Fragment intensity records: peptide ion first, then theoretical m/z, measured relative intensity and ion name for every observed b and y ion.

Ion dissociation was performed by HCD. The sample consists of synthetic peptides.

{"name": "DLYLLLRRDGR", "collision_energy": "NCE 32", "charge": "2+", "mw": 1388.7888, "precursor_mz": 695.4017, "ms2": [[175.119, 836, "y_1"], [229.118, 190, "b_2"], [232.140, 999, "y_2"], [347.167, 205, "y_3"], [392.182, 300, "b_3"], [505.266, 152, "b_4"], [579.835, 108, "b_9++"], [608.346, 916, "b_10++"], [637.888, 470, "y_10++"], [1158.663, 214, "b_9"], [1215.684, 250, "b_10"]]}

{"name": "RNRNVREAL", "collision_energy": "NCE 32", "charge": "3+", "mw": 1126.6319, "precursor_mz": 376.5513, "ms2": [[132.102, 999, "y_1"], [203.139, 211, "y_2"], [214.130, 420, "b_3++"], [271.151, 687, "b_2"], [320.686, 456, "b_5++"], [398.736, 107, "b_6++"], [429.251, 129, "y_7++"], [486.273, 686, "y_8++"], [488.283, 356, "y_4"], [587.351, 388, "y_5"], [640.364, 106, "b_5"], [701.394, 427, "y_6"]]}

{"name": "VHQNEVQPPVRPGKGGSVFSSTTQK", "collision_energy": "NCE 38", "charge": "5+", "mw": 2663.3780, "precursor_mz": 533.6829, "ms2": [[147.113, 706, "y_1"], [237.135, 363, "b_2"], [275.171, 168, "y_2"], [304.643, 164, "b_5++"], [365.193, 273, "b_3"], [376.219, 156, "y_3"], [479.236, 309, "b_4"], [564.299, 214, "y_5"], [608.279, 999, "b_5"], [610.667, 255, "y_18+++"], [651.331, 289, "y_6"], [707.347, 435, "b_6"], [798.399, 306, "y_7"], [866.971, 444, "y_17++"], [915.497, 136, "y_18++"]]}

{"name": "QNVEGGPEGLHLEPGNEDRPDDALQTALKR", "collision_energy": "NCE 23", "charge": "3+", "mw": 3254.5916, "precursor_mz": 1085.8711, "ms2": [[175.119, 185, "y_1"], [243.109, 98, "b_2"], [342.177, 55, "b_3"], [471.220, 70, "b_4"], [528.241, 26, "b_5"], [585.263, 42, "b_6"], [692.389, 224, "y_12++"], [749.902, 119, "y_13++"], [814.424, 48, "y_14++"], [900.562, 245, "y_8"], [948.482, 999, "y_17++"], [981.464, 37, "b_10"], [1013.003, 228, "y_18++"], [1015.589, 204, "y_9"], [1069.545, 237, "y_19++"], [1118.522, 76, "b_11"], [1121.012, 117, "b_21++"], [1138.075, 327, "y_20++"], [1178.525, 89, "b_22++"], [1194.617, 46, "y_21++"], [1223.128, 260, "y_22++"], [1227.669, 46, "y_11"], [1231.607, 41, "b_12"], [1336.175, 137, "y_24++"], [1360.649, 174, "b_13"], [1364.686, 72, "y_25++"], [1393.197, 252, "y_26++"], [1457.702, 96, "b_14"], [1457.718, 96, "y_27++"], [1507.252, 66, "y_28++"], [1541.247, 66, "b_29++"]]}

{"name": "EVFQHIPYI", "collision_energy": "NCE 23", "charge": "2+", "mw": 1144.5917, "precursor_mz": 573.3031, "ms2": [[132.102, 637, "y_1"], [229.118, 334, "b_2"], [295.165, 366, "y_2"], [377.698, 54, "b_6++"], [392.218, 869, "y_3"], [426.224, 243, "b_7++"], [459.248, 239, "y_7++"], [504.245, 29, "b_4"], [505.302, 61, "y_4"], [507.756, 202, "b_8++"], [641.304, 154, "b_5"], [642.361, 125, "y_5"], [754.388, 999, "b_6"], [770.420, 102, "y_6"], [851.441, 119, "b_7"], [917.488, 587, "y_7"], [1014.504, 500, "b_8"]]}

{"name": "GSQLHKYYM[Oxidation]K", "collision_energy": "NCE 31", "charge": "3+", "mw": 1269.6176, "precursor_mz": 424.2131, "ms2": [[145.061, 468, "b_2"], [147.113, 999, "y_1"], [273.119, 176, "b_3"], [294.148, 229, "y_2"], [374.689, 204, "y_5++"], [443.218, 839, "y_6++"], [457.212, 215, "y_3"], [499.760, 928, "y_7++"], [607.305, 149, "y_9++"], [620.275, 632, "y_4"], [651.357, 214, "b_6"], [748.370, 454, "y_5"], [885.429, 198, "y_6"]]}

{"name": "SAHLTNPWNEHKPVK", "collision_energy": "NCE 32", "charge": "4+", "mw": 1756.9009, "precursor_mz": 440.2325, "ms2": [[147.113, 496, "y_1"], [159.076, 39, "b_2"], [246.181, 119, "y_2"], [255.637, 17, "b_5++"], [296.135, 741, "b_3"], [304.698, 104, "y_5++"], [312.659, 20, "b_6++"], [343.234, 613, "y_3"], [361.185, 28, "b_7++"], [369.219, 23, "y_6++"], [378.873, 769, "y_9+++"], [409.219, 360, "b_4"], [426.240, 319, "y_7++"], [471.329, 186, "y_4"], [510.267, 565, "b_5"], [519.280, 485, "y_8++"], [567.806, 999, "y_9++"], [608.388, 146, "y_5"], [624.310, 188, "b_6"], [721.363, 36, "b_7"], [737.430, 85, "y_6"], [851.473, 231, "y_7"], [1037.553, 86, "y_8"]]}

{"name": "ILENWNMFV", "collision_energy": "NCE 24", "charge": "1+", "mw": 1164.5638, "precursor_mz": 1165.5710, "ms2": [[656.340, 315, "b_5"], [696.317, 199, "y_5"], [770.383, 502, "b_6"], [901.424, 999, "b_7"], [1048.492, 674, "b_8"]]}

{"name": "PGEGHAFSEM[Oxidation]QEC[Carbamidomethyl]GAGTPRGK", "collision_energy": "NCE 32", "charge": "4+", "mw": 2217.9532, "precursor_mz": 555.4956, "ms2": [[147.113, 30, "y_1"], [155.081, 45, "b_2"], [204.134, 38, "y_2"], [229.148, 66, "y_4++"], [239.606, 347, "b_5++"], [275.124, 278, "b_6++"], [279.672, 52, "y_5++"], [284.124, 45, "b_3"], [308.182, 114, "y_6++"], [341.146, 52, "b_4"], [343.701, 82, "y_7++"], [348.659, 135, "b_7++"], [360.235, 27, "y_3"], [372.212, 114, "y_8++"], [392.175, 85, "b_8++"], [452.227, 232, "y_9++"], [456.696, 309, "b_9++"], [457.288, 589, "y_4"], [478.204, 251, "b_5"], [516.748, 92, "y_10++"], [530.214, 549, "b_10++"], [549.242, 221, "b_6"], [557.580, 26, "y_15+++"], [558.336, 142, "y_5"], [581.259, 33, "y_16+++"], [594.243, 405, "b_11++"], [615.357, 999, "y_6"], [654.295, 91, "y_12++"], [658.764, 287, "b_12++"], [686.394, 304, "y_7"], [696.310, 211, "b_7"], [707.974, 108, "y_20+++"], [718.816, 60, "y_13++"], [743.416, 876, "y_8"], [762.333, 226, "y_14++"], [767.290, 95, "b_14++"], [783.342, 67, "b_8"], [835.867, 101, "y_15++"], [871.385, 40, "y_16++"], [903.447, 550, "y_9"], [912.385, 147, "b_9"], [1032.489, 83, "y_10"], [1059.420, 108, "b_10"], [1316.521, 26, "b_12"]]}

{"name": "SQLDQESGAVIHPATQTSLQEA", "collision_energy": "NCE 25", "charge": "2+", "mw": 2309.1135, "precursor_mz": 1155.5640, "ms2": [[216.098, 739, "b_2"], [219.098, 70, "y_2"], [329.182, 351, "b_3"], [347.156, 609, "y_3"], [444.209, 277, "b_4"], [460.240, 177, "y_4"], [547.272, 122, "y_5"], [572.267, 263, "b_5"], [648.320, 170, "y_6"], [648.333, 170, "y_12++"], [701.310, 495, "b_6"], [776.378, 101, "y_7"], [788.342, 144, "b_7"], [845.364, 96, "b_8"], [877.426, 77, "y_8"], [882.432, 118, "b_17++"], [916.401, 256, "b_9"], [925.948, 70, "b_18++"], [933.963, 175, "y_18++"], [982.490, 373, "b_19++"], [991.477, 185, "y_19++"], [1015.469, 278, "b_10"], [1045.516, 723, "y_10"], [1046.519, 999, "b_20++"], [1048.019, 328, "y_20++"], [1111.040, 784, "b_21++"], [1128.553, 243, "b_11"], [1182.575, 611, "y_11"], [1265.612, 707, "b_12"], [1295.659, 292, "y_12"], [1394.727, 391, "y_13"], [1433.702, 195, "b_14"], [1465.765, 148, "y_14"], [1522.786, 429, "y_15"], [1534.750, 81, "b_15"], [1609.818, 734, "y_16"], [1662.808, 270, "b_16"], [1738.861, 193, "y_17"], [1763.856, 231, "b_17"], [1850.888, 231, "b_18"], [1963.972, 415, "b_19"], [1981.946, 97, "y_19"]]}

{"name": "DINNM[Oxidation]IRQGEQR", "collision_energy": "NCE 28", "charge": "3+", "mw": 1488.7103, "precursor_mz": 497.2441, "ms2": [[175.119, 30, "y_1"], [229.118, 70, "b_2"], [303.178, 51, "y_2"], [343.161, 5, "b_3"], [387.204, 60, "y_6++"], [443.746, 72, "y_7++"], [457.204, 3, "b_4"], [489.242, 14, "y_4"], [517.264, 40, "y_8++"], [574.285, 158, "y_9++"], [604.240, 9, "b_5"], [617.300, 19, "y_5"], [631.307, 999, "y_10++"], [717.324, 11, "b_6"], [773.401, 4, "y_6"]]}